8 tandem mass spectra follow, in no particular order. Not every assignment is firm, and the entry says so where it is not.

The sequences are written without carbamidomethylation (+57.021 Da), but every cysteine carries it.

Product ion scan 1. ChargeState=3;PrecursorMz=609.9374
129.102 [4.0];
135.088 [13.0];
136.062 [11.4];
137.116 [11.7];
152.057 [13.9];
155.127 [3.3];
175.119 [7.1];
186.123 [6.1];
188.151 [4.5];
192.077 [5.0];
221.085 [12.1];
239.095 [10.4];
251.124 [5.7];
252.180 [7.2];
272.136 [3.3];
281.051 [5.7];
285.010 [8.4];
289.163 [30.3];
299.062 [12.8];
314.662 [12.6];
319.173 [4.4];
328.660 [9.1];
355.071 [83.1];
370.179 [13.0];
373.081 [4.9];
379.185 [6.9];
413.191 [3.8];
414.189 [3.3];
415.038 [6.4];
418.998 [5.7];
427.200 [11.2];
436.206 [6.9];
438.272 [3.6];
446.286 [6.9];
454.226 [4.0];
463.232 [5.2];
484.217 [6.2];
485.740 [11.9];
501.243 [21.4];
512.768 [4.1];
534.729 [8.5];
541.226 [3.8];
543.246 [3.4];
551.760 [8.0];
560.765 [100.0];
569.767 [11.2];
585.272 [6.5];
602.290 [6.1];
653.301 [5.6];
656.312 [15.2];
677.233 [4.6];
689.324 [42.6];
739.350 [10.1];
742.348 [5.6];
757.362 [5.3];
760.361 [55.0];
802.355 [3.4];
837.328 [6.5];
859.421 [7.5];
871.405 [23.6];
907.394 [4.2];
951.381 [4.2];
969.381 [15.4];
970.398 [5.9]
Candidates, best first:
  RQSSGS[Phospho]ATNVASTPDNR | uncertain, 50%
  RQSS[Phospho]GSATNVASTPDNR | outside chance, 25%
  RQS[Phospho]SGSATNVASTPDNR | outside chance, 25%
Too few site-determining ions to place the modification firmly.
Protein match: CLIP-associating protein 1 (CLASP1, Q7Z460)
Assigned peaks (top candidate): y1 = 175.119, y4++ = 251.124, y2-NH3 = 272.136, y2 = 289.163, b7-H3PO4++ = 328.660, b8-H3PO4++ = 379.185, b9-H3PO4++ = 436.206, y4-NH3 = 484.217, b10-H3PO4++ = 485.740, y4 = 501.243, b10++ = 534.729, b6-H3PO4 = 585.272, y5 = 602.290, b7-H3PO4 = 656.312, y6 = 689.324, y7-H2O = 742.348, b8-H3PO4 = 757.362, y7 = 760.361, b8-H2O = 837.328, y8 = 859.421, b9-H3PO4 = 871.405, b9 = 969.381, b9 13C = 970.398

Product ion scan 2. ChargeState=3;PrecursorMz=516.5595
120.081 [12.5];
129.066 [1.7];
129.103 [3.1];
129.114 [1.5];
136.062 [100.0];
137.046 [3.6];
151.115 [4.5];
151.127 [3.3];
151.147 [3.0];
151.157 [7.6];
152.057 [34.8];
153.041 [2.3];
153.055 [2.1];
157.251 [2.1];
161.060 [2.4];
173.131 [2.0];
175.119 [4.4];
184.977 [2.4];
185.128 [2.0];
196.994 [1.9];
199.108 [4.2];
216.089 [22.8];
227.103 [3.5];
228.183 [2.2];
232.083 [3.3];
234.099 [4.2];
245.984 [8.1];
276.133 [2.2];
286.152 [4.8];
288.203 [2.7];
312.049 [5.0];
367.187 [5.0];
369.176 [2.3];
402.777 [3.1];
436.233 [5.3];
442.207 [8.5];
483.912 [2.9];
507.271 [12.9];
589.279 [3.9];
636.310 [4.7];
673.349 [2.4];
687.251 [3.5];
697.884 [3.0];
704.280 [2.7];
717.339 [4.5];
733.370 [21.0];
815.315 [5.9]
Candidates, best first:
  RES[Phospho]SFQPEAGFGR | uncertain, 50%
  RESS[Phospho]FQPEAGFGR | uncertain, 50%
Too few site-determining ions to place the modification firmly.
Protein match: Homeobox protein Hox-B4 (HOXB4, P17483)
Assigned peaks (top candidate): immonium F = 120.081, a1 = 129.114, y1 = 175.119, int. AGF = 276.133, b2 = 286.152, y7++ = 367.187, y4 = 436.233, b4-H3PO4 = 442.207, precursor-H3PO4+++ = 483.912, y5 = 507.271, b5-H3PO4 = 589.279, y6 = 636.310, b5 = 687.251, b6-H3PO4 = 717.339, y7 = 733.370, b6 = 815.315

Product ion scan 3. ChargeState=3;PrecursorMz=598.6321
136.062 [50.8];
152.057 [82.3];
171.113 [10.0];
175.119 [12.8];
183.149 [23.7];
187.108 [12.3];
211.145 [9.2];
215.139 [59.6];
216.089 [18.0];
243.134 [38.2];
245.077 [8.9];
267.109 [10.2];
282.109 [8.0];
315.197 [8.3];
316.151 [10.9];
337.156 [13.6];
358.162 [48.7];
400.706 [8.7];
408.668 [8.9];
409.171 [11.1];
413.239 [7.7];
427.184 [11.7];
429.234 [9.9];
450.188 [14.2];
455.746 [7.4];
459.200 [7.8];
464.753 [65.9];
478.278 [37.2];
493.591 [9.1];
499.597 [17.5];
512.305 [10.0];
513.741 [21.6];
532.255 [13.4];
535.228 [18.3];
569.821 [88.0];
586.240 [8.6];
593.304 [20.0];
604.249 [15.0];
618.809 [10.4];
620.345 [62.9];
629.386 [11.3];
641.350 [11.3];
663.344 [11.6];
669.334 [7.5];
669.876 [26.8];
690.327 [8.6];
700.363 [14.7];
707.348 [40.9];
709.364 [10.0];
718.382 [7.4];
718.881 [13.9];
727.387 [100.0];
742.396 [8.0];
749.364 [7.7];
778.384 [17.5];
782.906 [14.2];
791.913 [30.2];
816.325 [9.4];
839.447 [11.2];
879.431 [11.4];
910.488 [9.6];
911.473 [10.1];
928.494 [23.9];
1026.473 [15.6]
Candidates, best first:
  IEDVTPIPS[Phospho]DSTRRK | uncertain, 60%
  IEDVTPIPSDS[Phospho]TRRK | outside chance, 20%
  IEDVTPIPSDST[Phospho]RRK | outside chance, 5%
Too few site-determining ions to place the modification firmly.
Protein match: Small ribosomal subunit protein uS11 (RPS14, P62263)
Assigned peaks (top candidate): int. PI-CO = 183.149, int. PI = 211.145, a2 = 215.139, b2 = 243.134, int. ED = 245.077, y5-H2O++ = 315.197, int. DVT = 316.151, b3 = 358.162, y8-H3PO4++ = 464.753, y8++ = 513.741, y10-H3PO4++ = 569.821, y10++ = 618.809, y11-H3PO4++ = 620.345, y5-H2O = 629.386, y11++ = 669.334, y12-H3PO4++ = 669.876, y13-H3PO4++ = 727.387, y14-H3PO4++ = 791.913, y8-H3PO4 = 928.494, y8 = 1026.473

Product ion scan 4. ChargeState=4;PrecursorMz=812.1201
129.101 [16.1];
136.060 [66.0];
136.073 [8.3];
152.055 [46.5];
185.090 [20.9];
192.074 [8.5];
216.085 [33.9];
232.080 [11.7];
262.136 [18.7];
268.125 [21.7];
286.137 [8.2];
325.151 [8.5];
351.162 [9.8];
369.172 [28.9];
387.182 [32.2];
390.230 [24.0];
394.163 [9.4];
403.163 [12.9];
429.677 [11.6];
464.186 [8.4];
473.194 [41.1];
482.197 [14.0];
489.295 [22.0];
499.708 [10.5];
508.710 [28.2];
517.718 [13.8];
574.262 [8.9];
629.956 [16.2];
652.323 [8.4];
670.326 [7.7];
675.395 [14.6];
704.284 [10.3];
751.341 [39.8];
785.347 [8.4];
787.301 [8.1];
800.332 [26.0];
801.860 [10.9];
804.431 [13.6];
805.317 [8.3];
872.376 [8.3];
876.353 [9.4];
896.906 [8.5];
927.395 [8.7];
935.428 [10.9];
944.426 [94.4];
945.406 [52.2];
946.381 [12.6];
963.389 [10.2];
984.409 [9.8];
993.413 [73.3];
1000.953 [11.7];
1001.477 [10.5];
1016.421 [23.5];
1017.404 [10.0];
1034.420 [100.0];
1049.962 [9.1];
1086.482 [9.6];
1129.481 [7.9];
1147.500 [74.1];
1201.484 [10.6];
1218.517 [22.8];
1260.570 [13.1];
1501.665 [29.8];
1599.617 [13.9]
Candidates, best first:
  NKDSGSDTASAIIPSTTPSVDS[Phospho]DDESVVKDK | probable, 90%
  NKDSGSDTASAIIPSTTPS[Phospho]VDSDDESVVKDK | outside chance, 5%
Too few site-determining ions to place the modification firmly.
Modifications: phosphorylation on S22
Error: +0.2 ppm
Explained intensity: 70%
Protein match: Rab11 family-interacting protein 1 (RAB11FIP1, Q6WKZ4)
Stretches of unproven order: N1-D7, P14-T17, P18-D21, S22-D24, S26-V27, D30-K31
Assigned peaks (top candidate): y1-H2O = 129.101, int. PS = 185.090, y2 = 262.136, int. PST-H2O = 268.125, int. PST = 286.137, int. PSTT = 387.182, y3 = 390.230, b8-H2O++ = 394.163, b8++ = 403.163, b9-H2O++ = 429.677, b10-H2O++ = 473.194, b10++ = 482.197, y4 = 489.295, b11-H2O++ = 508.710, b11++ = 517.718, b12++ = 574.262, b14-H2O++ = 670.326, y6 = 675.395, b7 = 704.284, y14-H3PO4++ = 751.341, b8-H2O = 787.301, y14++ = 800.332, y15-H3PO4++ = 801.860, y7 = 804.431, b8 = 805.317, b9 = 876.353, y18-H3PO4++ = 944.426, b10 = 963.389, y18-H2O++ = 984.409, y18++ = 993.413, y19-H3PO4++ = 1000.953, b11-H2O = 1016.421, b11-NH3 = 1017.404, b11 = 1034.420, y19++ = 1049.962, b12-H2O = 1129.481, b12 = 1147.500, y10 = 1201.484, y11-H3PO4 = 1218.517, b13 = 1260.570, y14-H3PO4 = 1501.665

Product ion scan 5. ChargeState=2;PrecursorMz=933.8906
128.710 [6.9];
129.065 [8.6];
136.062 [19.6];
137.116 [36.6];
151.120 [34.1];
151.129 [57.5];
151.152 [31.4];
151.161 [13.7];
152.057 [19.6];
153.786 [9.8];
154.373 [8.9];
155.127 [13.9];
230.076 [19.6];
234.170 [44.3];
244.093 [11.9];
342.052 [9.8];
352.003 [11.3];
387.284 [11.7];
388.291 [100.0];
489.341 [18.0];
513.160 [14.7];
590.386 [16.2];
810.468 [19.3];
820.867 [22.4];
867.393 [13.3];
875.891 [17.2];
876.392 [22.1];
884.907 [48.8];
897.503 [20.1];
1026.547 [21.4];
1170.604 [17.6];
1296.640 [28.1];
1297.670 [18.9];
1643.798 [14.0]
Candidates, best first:
  GADNDGS[Phospho]GSESGYTTPK[Label:13C(6)15N(2)]K[Label:13C(6)15N(2)] | probable, 90%
  GADNDGSGS[Phospho]ESGYTTPK[Label:13C(6)15N(2)]K[Label:13C(6)15N(2)] | outside chance, 10%
Too few site-determining ions to place the modification firmly.
Modifications: phosphorylation on S7, a heavy SILAC label on K17 and a heavy SILAC label on K18
Error: +0.8 ppm
Explained intensity: 59%
Protein match: FMR1-interacting protein NUFIP2 (NUFIP2, Q7Z417)
Stretches of unproven order: G1-A2, N4-S7, G8-S9, G12-Y13, P16-K17
Assigned peaks (top candidate): b2 = 129.065, y1-H2O = 137.116, y1 = 155.127, int. DN = 230.076, int. PK[Label:13C(6)15N(2)] = 234.170, b3 = 244.093, y3 = 388.291, y4 = 489.341, b6-NH3 = 513.160, y5 = 590.386, y7 = 810.468, y16-H3PO4++ = 820.867, precursor-H3PO4++ = 884.907, y8 = 897.503, y9 = 1026.547, y11 = 1170.604, y13-H3PO4 = 1296.640

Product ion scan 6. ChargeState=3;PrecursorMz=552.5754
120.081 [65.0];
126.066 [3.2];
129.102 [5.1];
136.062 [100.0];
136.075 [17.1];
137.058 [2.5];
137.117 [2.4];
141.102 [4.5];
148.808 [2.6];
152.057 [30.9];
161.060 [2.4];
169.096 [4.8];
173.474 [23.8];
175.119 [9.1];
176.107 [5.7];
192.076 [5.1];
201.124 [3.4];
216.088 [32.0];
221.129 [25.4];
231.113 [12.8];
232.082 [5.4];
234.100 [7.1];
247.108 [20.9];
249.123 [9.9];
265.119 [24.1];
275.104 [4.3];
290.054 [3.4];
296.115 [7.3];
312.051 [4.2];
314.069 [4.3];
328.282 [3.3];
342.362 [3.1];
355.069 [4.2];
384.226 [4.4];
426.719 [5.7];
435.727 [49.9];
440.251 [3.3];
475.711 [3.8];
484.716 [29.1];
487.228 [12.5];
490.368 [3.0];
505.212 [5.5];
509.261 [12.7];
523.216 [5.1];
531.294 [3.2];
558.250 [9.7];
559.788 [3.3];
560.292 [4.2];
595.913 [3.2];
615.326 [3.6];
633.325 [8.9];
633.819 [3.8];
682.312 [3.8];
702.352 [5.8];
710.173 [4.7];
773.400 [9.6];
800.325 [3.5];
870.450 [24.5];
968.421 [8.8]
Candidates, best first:
  EYFTFPASKS[Phospho]QDR | probable, 95%
Modifications: phosphorylation on S10
Error: +0.9 ppm
Explained intensity: 55%
Protein match: Afadin (AFDN, P55196)
Stretches of unproven order: E1-Y2, F3-T4, P6-A7, S8-D12
Assigned peaks: immonium F = 120.081, immonium Y = 136.075, int. PA-CO = 141.102, int. PA = 169.096, y1 = 175.119, int. FT-CO = 221.129, int. FT-H2O = 231.113, int. FT = 249.123, a2 = 265.119, b2-H2O = 275.104, int. PASK = 384.226, y8-H3PO4++ = 435.727, y8-H2O++ = 475.711, y8++ = 484.716, y4-H3PO4 = 487.228, y9-H3PO4++ = 509.261, b4-H2O = 523.216, y9++ = 558.250, y10-H3PO4++ = 559.788, y10-H3PO4++ 13C = 560.292, y5-H3PO4 = 615.326, y11-H3PO4++ = 633.325, y11-H3PO4++ 13C = 633.819, y11++ = 682.312, y6-H3PO4 = 702.352, y7-H3PO4 = 773.400, y6 = 800.325, y8-H3PO4 = 870.450, y8 = 968.421

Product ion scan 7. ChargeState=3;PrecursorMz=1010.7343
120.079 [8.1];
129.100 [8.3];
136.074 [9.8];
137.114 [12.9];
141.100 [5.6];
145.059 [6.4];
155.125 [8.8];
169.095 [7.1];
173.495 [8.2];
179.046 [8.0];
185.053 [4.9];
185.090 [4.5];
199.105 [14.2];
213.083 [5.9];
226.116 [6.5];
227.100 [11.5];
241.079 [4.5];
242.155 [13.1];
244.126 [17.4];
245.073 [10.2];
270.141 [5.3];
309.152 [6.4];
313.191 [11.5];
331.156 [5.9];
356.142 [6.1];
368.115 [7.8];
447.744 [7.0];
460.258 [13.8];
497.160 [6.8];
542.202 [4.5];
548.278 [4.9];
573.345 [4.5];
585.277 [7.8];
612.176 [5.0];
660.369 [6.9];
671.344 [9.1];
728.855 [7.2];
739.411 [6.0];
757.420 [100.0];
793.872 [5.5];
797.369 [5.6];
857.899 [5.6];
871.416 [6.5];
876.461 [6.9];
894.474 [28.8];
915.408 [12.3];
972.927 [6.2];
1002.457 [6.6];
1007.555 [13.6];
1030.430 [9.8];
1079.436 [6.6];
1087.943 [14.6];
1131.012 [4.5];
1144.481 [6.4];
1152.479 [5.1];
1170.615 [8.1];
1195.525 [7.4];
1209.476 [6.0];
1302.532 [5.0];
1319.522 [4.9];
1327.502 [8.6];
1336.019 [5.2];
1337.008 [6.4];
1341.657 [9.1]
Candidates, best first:
  SGVSS[Phospho]DNEDDDDEEDGNYLHPSLFASK[Label:13C(6)15N(2)] | favoured, 75%
  SGVS[Phospho]SDNEDDDDEEDGNYLHPSLFASK[Label:13C(6)15N(2)] | outside chance, 20%
Too few site-determining ions to place the modification firmly.
Protein match: Splicing factor, suppressor of white-apricot homolog (SFSWAP, Q12872)
Assigned peaks (top candidate): immonium F = 120.079, immonium Y = 136.074, y1-H2O = 137.114, b2 = 145.059, y1 = 155.125, int. PS = 185.090, b3-H2O = 226.116, y2 = 242.155, b3 = 244.126, int. ED = 245.073, y3 = 313.191, b4 = 331.156, y8++ = 447.744, y4 = 460.258, y5 = 573.345, y6 = 660.369, y12++ = 671.344, y13++ = 728.855, y7-H2O = 739.411, y7 = 757.420, y15++ = 857.899, y8-H2O = 876.461, y8 = 894.474, y16++ = 915.408, y17++ = 972.927, y9 = 1007.555, y18++ = 1030.430, y19-NH3++ = 1079.436, y19++ = 1087.943, y20++ = 1152.479, y10 = 1170.615, y21++ = 1209.476, y12 = 1341.657

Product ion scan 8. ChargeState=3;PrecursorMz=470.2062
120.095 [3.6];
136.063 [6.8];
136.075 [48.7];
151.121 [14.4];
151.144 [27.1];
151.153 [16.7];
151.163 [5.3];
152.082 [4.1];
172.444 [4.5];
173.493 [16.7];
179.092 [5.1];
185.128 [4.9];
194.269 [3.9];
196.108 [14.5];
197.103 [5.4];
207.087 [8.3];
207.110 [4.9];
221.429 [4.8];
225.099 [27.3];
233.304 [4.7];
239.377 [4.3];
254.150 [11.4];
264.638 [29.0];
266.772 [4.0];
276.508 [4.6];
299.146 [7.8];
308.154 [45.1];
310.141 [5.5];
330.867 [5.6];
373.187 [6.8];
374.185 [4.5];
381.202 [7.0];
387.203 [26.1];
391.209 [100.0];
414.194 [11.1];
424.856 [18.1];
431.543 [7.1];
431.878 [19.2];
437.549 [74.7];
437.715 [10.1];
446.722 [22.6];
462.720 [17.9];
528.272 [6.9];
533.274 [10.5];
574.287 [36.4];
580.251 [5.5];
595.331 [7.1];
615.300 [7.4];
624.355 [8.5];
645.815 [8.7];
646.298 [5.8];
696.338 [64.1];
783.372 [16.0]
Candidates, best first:
  YGR[Label:13C(6)15N(4)]PPDSHHS[Phospho]R[Label:13C(6)15N(4)] | secure, 99%
Modifications: a heavy SILAC label on R3, phosphorylation on S10 and a heavy SILAC label on R11
Error: +1.4 ppm
Explained intensity: 66%
Protein match: Serine/arginine-rich splicing factor 2 (SRSF2, Q01130)
Stretches of unproven order: Y1-R3, P4-D6, H8-S10
Assigned peaks: immonium Y = 136.075, y1 = 185.128, y3-H3PO4++ = 196.108, int. SH-CO = 197.103, int. SH-H2O = 207.087, int. SH = 225.099, y2-H3PO4 = 254.150, y4-H3PO4++ = 264.638, y5-H3PO4++ = 308.154, int. PPD = 310.141, b3 = 387.203, y3-H3PO4 = 391.209, y7-H3PO4++ = 414.194, precursor-H3PO4+++ = 437.549, y8-H3PO4++ = 462.720, y4-H3PO4 = 528.272, y10-H3PO4++ = 574.287, y5-H3PO4 = 615.300, b6 = 696.338, b7 = 783.372

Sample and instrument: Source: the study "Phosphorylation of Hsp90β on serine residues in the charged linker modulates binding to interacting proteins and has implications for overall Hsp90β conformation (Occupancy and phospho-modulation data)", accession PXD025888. The origin of the sample is Homo sapiens. Acquired on Orbitrap Fusion.